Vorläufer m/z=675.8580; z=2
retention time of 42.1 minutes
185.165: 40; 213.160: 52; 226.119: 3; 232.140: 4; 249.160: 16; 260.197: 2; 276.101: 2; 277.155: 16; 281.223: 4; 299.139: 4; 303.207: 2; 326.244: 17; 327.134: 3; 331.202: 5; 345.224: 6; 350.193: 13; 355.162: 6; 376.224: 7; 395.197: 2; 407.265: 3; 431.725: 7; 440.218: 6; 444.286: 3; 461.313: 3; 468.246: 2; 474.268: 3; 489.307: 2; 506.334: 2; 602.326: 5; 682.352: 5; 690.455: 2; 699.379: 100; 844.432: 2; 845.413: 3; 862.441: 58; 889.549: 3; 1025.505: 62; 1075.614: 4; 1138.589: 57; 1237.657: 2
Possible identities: {"M[Oxidation]QGEAQALVFLK": "90%"}
Modifications: oxidation on M1; Elemental formula: C60H99N15O18S; Precursor error: +0.1 ppm; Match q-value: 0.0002; Neutral mass: 1349.701 Da; Residues whose order the peaks leave open: M1-Q2, G3-E4, A5-Q6, A7-L8, L11-K12
Interpreted peaks:
y2 260.197
y3 407.265
y4 506.334
y6 690.455
y8 889.549
y10 1075.614
b2 276.101
y4-NH3 489.307
Probably mixed in: LVLYYPQEIGR, charge 2, m/z 675.87; its peaks: b2 213.160, y2 232.140, b3 326.244, y3 345.224, y4 474.268, y5 602.326, y6 699.379, y7 862.441, y8 1025.505, y9 1138.589, y10 1237.657

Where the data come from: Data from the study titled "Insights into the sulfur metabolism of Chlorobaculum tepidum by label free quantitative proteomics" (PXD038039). Sample species: Chlorobaculum tepidum TLS. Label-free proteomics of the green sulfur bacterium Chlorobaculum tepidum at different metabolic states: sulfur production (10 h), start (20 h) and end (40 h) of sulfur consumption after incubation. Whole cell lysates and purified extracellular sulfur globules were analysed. Experimental condition: material: extracellular sulfur globules; time: 20 hours post incubation. Proteins were digested with trypsin. Ion dissociation was performed by HCD.